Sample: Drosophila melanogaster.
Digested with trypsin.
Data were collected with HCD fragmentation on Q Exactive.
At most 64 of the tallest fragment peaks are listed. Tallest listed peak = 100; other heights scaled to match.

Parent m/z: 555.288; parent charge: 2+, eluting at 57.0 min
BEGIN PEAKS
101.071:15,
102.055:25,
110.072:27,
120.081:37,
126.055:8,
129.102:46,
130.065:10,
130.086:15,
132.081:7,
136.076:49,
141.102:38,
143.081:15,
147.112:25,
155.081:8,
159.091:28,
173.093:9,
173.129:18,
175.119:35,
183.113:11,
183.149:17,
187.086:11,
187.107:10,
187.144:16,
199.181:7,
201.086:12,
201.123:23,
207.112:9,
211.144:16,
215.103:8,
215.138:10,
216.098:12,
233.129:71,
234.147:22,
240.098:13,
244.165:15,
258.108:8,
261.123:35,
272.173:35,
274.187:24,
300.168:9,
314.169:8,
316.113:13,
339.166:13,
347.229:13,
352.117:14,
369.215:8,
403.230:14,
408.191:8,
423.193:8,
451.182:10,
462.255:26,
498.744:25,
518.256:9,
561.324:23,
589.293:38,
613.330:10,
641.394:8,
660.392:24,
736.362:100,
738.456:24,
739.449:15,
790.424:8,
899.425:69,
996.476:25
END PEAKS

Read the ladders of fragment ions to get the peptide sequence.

Taking the precursor at m/z 555.288 with its charge of 2+, we get a neutral mass of 1108.561 Da.

y series | from C-terminus | start H2O + H+ (19.018):
y1 175.119: +156.101 = R
y2 274.187: +99.068 = V
y3 403.230: +129.043 = E
y4 518.256: +115.026 = D
y5 589.293: +71.037 = A
y6 736.362: +147.069 = F
y7 899.425: +163.063 = Y
y8 996.476: +97.051 = P
End of the y ladder to MH+: 113.09 = L/I

For the matched peptide, IPYFADEVR, the calculated mass is 1108.555 Da. Telling L from I takes more than these masses.

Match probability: 0.99
Ions assigned:
175.119 y1
274.187 y2
403.230 y3
518.256 y4
589.293 y5
736.362 y6
899.425 y7
996.476 y8
498.744 y8 2+
211.144 b2
183.149 a2
316.113 internal ADE
408.191 internal PYF
102.055 Imm-E
120.081 Imm-F
136.076 Imm-Y